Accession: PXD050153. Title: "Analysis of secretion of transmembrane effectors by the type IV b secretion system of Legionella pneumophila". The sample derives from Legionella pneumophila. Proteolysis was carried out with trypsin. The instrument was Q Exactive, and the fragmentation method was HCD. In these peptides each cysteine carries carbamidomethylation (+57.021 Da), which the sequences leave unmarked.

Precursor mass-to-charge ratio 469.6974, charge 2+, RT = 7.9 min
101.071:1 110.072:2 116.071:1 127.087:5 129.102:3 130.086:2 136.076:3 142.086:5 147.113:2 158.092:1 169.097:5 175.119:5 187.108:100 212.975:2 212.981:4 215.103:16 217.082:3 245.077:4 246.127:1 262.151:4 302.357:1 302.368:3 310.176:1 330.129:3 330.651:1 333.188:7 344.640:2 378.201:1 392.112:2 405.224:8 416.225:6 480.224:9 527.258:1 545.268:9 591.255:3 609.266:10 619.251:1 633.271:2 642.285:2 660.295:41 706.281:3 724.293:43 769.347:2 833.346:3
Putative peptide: DVDEM[Oxidation]ASR (near certain, 99%)
Elemental formula: C35H59N11O17S | Calculated monoisotopic mass: 937.3811 Da | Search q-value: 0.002 | Source protein: Acetyl-coenzyme A carboxylase carboxyl transferase subunit alpha (accA, Q5ZXE6) | Location: 275-282 | Neutral mass: 937.380 Da | Residues whose order the peaks leave open: D1-V2
Matched peaks: y1 +R (175.119) | y2 +S (262.151) | y3 +A (333.188) | y4 +M[Oxidation] (480.224) | y5 +E (609.266) | y6 +D (724.293) | b2 +DV (215.103) | b3 +D (330.129) | y1-NH3 (158.092) | y4-CH4SO (416.225) | y5-CH4SO (545.268) | y5-H2O (591.255) | y6-CH4SO (660.295) | y6-H2O (706.281) | a2 (187.108) | int. DE-CO (217.082) | int. DE (245.077) | int. DEM[Oxidation] (392.112)